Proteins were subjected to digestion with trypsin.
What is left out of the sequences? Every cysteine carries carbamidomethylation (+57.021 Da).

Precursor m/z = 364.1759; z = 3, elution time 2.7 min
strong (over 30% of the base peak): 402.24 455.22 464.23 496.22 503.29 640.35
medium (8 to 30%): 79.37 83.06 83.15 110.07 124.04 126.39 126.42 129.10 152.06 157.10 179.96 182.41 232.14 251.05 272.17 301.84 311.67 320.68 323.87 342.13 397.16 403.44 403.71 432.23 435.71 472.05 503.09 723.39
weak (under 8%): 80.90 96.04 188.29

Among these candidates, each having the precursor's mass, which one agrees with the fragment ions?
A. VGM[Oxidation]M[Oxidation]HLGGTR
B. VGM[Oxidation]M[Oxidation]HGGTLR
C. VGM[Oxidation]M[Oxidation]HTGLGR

Final answer: C, VGM[Oxidation]M[Oxidation]HTGLGR. A count of matched b and y ions gives 5 for A, 5 for B and 7 for C.

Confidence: 99%
Ions assigned: [(503.29, "y5"), (464.23, "y9-CH4SO++"), (402.24, "y4"), (640.35, "y6"), (496.22, "y9++"), (232.14, "y2"), (110.07, "imm(H)"), (320.68, "y6++"), (723.39, "y7-CH4SO"), (311.67, "y6-H2O++"), (157.10, "b2"), (129.10, "a2")]